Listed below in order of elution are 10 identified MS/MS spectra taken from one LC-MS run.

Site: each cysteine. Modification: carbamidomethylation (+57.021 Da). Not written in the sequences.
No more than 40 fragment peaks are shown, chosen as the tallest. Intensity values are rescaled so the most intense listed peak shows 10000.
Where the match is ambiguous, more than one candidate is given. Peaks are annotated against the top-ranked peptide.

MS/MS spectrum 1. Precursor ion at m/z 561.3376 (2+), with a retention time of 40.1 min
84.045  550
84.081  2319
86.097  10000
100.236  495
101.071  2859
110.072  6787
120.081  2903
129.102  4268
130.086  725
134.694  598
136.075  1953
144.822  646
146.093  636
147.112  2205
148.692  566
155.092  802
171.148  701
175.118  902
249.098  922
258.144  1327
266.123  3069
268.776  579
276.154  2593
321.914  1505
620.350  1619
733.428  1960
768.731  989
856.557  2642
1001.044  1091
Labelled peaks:
y1	147.112
y2	276.154
y7	856.557
b2	266.123
b5	620.350
b6	733.428
y1-H2O	129.102
y1-NH3	130.086
y2-H2O	258.144
b2-NH3	249.098
Imm-E-H2O	84.045
Imm-K-NH3	84.081
Imm-L/I	86.097
Imm-Q	101.071
Imm-H	110.072
Candidate: HQLLQIIEK (confidence 98%)
Precursor mass error: +0.2 ppm
Backbone bonds with an ion: 5 of 8

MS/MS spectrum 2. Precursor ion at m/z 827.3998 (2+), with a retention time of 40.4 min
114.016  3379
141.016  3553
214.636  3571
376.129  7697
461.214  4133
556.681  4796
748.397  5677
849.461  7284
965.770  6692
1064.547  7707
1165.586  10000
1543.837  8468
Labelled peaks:
y6	748.397
y7	849.461
y9	1064.547
y10	1165.586
b3	376.129
Candidate: CSQLTSQTQCILSK (confidence 90%)
Precursor mass error: -0.7 ppm
Backbone bonds with an ion: 5 of 13

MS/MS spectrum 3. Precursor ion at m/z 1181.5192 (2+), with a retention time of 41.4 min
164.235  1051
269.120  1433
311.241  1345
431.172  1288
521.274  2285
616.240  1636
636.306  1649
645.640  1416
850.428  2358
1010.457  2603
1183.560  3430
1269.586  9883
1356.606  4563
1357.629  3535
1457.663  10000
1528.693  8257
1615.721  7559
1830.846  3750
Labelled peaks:
y4	521.274
y5	636.306
y7	850.428
y8	1010.457
y11	1269.586
y12	1356.606
y13	1457.663
y14	1528.693
y15	1615.721
y17	1830.846
b6-NH3	616.240
Candidate: VGCTNTNSATSSTACTLDCTLK (confidence 90%)
Precursor mass error: -0.3 ppm
Backbone bonds with an ion: 10 of 21

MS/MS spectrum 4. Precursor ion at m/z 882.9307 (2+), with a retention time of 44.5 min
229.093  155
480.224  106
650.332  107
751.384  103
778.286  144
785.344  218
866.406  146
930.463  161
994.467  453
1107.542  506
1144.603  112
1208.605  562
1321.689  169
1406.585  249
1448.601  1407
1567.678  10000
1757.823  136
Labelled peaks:
y4	480.224
y6	650.332
y7	751.384
y8	866.406
y9	994.467
y10	1107.542
y11	1208.605
y12	1321.689
b2	229.093
y9-CH4SO	930.463
y11-CH4SO	1144.603
Candidate: NNNTLTIQDTGIGM(+15.99)TR (confidence 99%)
Precursor mass error: -0.2 ppm
Backbone bonds with an ion: 9 of 15

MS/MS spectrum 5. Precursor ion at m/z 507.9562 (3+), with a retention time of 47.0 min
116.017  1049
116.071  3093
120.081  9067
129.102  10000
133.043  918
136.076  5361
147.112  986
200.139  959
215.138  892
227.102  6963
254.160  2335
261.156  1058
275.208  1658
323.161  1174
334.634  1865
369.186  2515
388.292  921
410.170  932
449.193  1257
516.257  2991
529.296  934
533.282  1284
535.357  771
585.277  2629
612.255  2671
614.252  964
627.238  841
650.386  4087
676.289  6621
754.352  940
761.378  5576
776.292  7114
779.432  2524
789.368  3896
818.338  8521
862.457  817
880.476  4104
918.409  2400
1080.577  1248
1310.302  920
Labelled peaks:
y1	147.112
y2	275.208
y3	388.292
y4	535.357
y5	650.386
y6	779.432
y7	880.476
b2	200.139
b5	529.296
y1-H2O	129.102
y7-H2O	862.457
Imm-F	120.081
Candidate: AKLESLTEDFLKK (confidence 99%)
Precursor mass error: +1.2 ppm
Backbone bonds with an ion: 9 of 12

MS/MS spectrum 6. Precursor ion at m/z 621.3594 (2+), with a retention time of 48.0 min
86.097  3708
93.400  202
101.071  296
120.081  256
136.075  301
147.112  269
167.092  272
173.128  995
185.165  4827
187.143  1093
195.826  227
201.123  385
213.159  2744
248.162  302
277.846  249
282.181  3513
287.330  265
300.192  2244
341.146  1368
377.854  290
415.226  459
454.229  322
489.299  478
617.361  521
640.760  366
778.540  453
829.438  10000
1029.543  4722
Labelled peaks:
y1	147.112
y2	248.162
y4	489.299
y5	617.361
y7	829.438
y7++	415.226
y9	1029.543
b2	213.159
b3	300.192
b3-H2O	282.181
a2	185.165
int IS-CO	173.128
int IS	201.123
int PDQ	341.146
int IPDQ	454.229
Imm-L/I	86.097
Imm-Q	101.071
Candidate: VISIPDQIQTK (confidence 99%)
Precursor mass error: +1.2 ppm
Backbone bonds with an ion: 7 of 10

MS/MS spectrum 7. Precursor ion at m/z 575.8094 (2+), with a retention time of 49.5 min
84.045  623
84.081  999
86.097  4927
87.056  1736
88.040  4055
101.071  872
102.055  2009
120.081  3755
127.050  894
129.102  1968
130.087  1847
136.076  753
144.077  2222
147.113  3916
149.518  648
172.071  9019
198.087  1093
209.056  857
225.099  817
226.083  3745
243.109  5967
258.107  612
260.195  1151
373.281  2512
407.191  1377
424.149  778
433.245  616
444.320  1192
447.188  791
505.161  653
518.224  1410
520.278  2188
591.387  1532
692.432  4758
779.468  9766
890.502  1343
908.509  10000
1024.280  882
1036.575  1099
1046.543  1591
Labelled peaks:
y1	147.113
y2	260.195
y3	373.281
y4	444.320
y5	591.387
y6	692.432
y7	779.468
y8	908.509
y10	1036.575
b2	172.071
b3	243.109
y1-H2O	129.102
y1-NH3	130.087
y8-H2O	890.502
b3-H2O	225.099
b3-NH3	226.083
a1	87.056
a2	144.077
int GAE	258.107
int STFA	407.191
int TFAL	433.245
Imm-E-H2O	84.045
Imm-K-NH3	84.081
Imm-L/I	86.097
Imm-E	102.055
Imm-F	120.081
Candidate: NGAESTFALIK (confidence 99%)
Precursor mass error: +1.1 ppm
Backbone bonds with an ion: 10 of 10

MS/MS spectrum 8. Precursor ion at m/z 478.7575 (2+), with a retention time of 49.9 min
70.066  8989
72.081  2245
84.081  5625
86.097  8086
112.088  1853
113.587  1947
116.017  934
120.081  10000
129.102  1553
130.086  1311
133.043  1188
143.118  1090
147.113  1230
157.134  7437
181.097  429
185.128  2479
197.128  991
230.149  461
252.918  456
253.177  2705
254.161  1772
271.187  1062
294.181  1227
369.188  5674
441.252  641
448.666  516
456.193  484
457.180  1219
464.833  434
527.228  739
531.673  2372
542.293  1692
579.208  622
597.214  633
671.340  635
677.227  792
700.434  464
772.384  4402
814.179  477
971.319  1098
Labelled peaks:
y1	147.113
y2	294.181
y3	441.252
y4	542.293
y5	671.340
y6	772.384
b2	185.128
y1-H2O	129.102
y1-NH3	130.086
a2	157.134
Imm-K-NH3	84.081
Imm-L/I	86.097
Imm-F	120.081
Candidate: ALTETFFK (confidence 99%)
Precursor mass error: -1.1 ppm
Backbone bonds with an ion: 6 of 7

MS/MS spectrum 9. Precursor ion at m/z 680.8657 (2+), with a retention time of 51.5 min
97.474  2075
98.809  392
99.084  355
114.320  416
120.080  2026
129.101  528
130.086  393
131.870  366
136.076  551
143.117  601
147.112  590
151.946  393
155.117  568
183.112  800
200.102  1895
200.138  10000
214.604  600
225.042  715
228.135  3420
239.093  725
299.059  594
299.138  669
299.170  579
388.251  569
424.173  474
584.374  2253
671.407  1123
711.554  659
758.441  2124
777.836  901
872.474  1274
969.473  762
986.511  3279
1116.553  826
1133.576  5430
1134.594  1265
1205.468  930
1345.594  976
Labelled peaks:
y1	147.112
y3	388.251
y5	584.374
y6	671.407
y7	758.441
y8	872.474
y9	986.511
y10	1133.576
b2	228.135
y1-H2O	129.101
y1-NH3	130.086
y10-NH3	1116.553
a2	200.138
Imm-F	120.080
Candidate: NIFNNSSPVQLK (confidence 99%)
Precursor mass error: +1.6 ppm
Backbone bonds with an ion: 8 of 11

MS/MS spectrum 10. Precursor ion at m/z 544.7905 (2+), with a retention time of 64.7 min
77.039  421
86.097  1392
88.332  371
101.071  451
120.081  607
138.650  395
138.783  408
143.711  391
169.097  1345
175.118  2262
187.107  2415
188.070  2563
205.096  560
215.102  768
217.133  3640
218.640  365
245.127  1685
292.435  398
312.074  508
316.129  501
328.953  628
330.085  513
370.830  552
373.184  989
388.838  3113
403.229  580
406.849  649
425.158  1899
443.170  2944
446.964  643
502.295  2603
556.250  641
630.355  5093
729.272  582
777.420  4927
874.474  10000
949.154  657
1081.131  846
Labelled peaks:
y1	175.118
y3	403.229
y4	502.295
y5	630.355
y6	777.420
y7	874.474
b2	215.102
a2	187.107
int PF-CO	217.133
int PF	245.127
int PFQ	373.184
Imm-L/I	86.097
Imm-Q	101.071
Imm-F	120.081
Candidate: VDPFQVLDR (confidence 99%)
Precursor mass error: +0.2 ppm
Backbone bonds with an ion: 6 of 8

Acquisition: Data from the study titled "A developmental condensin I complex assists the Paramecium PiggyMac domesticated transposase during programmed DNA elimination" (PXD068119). The analysed material came from Paramecium tetraurelia. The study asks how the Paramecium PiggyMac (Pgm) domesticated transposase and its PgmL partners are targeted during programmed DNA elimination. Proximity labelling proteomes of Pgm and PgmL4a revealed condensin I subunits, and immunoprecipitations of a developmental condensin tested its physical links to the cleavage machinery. enzyme=trypsin. The measurements were made on timsTOF Pro 2.